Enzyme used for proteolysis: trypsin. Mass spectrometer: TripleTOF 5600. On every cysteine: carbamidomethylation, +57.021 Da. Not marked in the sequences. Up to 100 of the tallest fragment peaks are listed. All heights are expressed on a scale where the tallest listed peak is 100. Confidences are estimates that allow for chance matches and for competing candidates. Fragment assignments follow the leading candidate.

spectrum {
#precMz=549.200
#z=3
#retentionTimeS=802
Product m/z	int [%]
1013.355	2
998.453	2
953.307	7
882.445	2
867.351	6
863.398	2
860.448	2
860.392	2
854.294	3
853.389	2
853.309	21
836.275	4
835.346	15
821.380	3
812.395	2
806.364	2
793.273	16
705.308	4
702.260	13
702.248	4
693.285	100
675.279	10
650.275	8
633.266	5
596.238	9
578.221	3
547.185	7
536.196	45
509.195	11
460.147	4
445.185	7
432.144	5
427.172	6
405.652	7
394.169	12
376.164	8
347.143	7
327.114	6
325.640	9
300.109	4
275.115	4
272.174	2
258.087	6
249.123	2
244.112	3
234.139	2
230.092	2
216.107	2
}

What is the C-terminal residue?
Residue: lysine (K).

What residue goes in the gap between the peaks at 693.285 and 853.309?
A gap of 160.024 fits cysteine (C) with carbamidomethylation, residue mass 160.031.

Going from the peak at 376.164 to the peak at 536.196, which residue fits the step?
The gap amounts to 160.032; the matching residue is cysteine (C) with carbamidomethylation at residue mass 160.031.

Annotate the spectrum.
347.143 (y6^2); 376.164 (b3); 394.169 (y3); 460.147 (internal CPSD); 509.195 (y4); 536.196 (b4); 547.185 (y9-17^2); 578.221 (y5-18); 596.238 (y5); 675.279 (y6-18); 693.285 (y6); 793.273 (b6); 836.275 (y7-17); 853.309 (y7); 953.307 (b7); 1013.355 (y8)

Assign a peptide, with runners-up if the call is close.
- KSCCPCCPSDCSK: 99%